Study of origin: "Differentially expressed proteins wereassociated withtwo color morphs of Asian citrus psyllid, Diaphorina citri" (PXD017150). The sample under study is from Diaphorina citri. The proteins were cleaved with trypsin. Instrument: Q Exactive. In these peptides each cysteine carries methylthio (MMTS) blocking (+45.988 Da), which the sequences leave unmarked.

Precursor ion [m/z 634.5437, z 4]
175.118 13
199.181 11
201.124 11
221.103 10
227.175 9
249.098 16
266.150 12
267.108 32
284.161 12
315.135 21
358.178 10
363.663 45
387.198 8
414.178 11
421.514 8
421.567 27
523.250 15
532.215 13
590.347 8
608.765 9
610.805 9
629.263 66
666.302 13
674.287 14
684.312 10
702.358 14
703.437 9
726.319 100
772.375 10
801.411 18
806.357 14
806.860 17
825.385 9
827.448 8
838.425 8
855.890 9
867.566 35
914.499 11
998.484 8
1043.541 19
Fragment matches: y1 (175.118), y4 (532.215), y5 (629.263), y5²⁺ (315.135), y6 (726.319), y6²⁺ (363.663), y7 (825.385), b2 (267.108), b3 (414.178), b6 (684.312), b15²⁺ (806.357), b16²⁺ (855.890), b2-H2O (249.098), b6-H2O (666.302), PPA internal (266.150), PPNVD internal (523.250), b15²⁺+i (806.860)
Proposed peptide: EHFGNVKPPNVDCAGVVPPAHCR, 90%
Elemental formula: C108H167N33O30S4; Monoisotopic mass: 2534.1439 Da; Share of listed intensity explained: 59%; Backbone bonds with an ion: 9 of 22; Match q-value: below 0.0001; Protein's organism: Diaphorina citri; Precursor neutral mass: 2534.146 Da; Order not shown by the fragments: E1-H2, G4-V6, K7-G15, A20-C22